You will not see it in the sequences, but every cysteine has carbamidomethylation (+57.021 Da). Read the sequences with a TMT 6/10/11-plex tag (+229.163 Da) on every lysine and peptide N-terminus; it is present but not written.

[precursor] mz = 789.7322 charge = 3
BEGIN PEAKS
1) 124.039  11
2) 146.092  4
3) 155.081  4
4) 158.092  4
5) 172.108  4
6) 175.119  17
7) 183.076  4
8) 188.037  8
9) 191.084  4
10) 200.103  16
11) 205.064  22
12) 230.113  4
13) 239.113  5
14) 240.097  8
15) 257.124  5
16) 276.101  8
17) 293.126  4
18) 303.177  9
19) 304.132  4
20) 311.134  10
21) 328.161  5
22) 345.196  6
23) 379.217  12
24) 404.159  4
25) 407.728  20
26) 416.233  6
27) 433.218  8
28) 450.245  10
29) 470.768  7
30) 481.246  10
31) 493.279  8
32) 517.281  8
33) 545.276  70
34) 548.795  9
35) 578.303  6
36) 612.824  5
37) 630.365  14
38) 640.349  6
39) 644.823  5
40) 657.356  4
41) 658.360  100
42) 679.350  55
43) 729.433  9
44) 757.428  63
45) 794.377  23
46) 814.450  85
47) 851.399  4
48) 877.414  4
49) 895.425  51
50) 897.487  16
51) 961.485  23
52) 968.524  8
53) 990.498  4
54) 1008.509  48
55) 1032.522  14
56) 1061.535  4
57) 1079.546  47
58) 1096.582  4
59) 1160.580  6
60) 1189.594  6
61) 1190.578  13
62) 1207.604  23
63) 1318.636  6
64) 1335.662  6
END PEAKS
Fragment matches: 175.119 -> y1, 303.177 -> y3, 450.245 -> y4, 578.303 -> y5, 679.350 -> y6, 794.377 -> y7, 895.425 -> y8, 1008.509 -> y9, 1079.546 -> y10, 1207.604 -> y11, 1335.662 -> y12, 345.196 -> b1, 416.233 -> b2, 545.276 -> b3, 658.360 -> b4, 757.428 -> b5, 814.450 -> b6, 961.485 -> b7, 1032.522 -> b8, 1160.580 -> b9, 158.092 -> y1-NH3, 433.218 -> y4-NH3, 877.414 -> y8-H2O, 990.498 -> y9-H2O, 1061.535 -> y10-H2O, 1189.594 -> y11-H2O, 1190.578 -> y11-NH3, 1318.636 -> y12-NH3, 640.349 -> b4-H2O, 897.487 -> b7-CH4SO, 968.524 -> b8-CH4SO, 1096.582 -> b9-CH4SO, 517.281 -> a3, 630.365 -> a4, 729.433 -> a5, 172.108 -> int AQ-CO, 200.103 -> int AQ, 205.064 -> int GM[Oxidation], 230.113 -> int TQ, 257.124 -> int QQ, 276.101 -> int GM[Oxidation]A, 304.132 -> int VGM[Oxidation], 328.161 -> int AQQ, 404.159 -> int GM[Oxidation]AQ
Plausible peptides:
  DAEIVGM[Oxidation]AQQALTDTQFGAR: secure, 99%
Formula: C97[13C]4H164N27[15N]O35S
Explained intensity: 86%

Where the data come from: Origin (species): Drosophila melanogaster. The sample: material: embryos; time: 18-24 h after egg laying; extract: anti-HA immunoprecipitation; mixed conditions: BRWD3-HA IP and Oregon-R control IP, 3 replicates each. Peptides were generated by digestion with trypsin. The peptide ions were fragmented by HCD; the mass spectrometer was Orbitrap Fusion.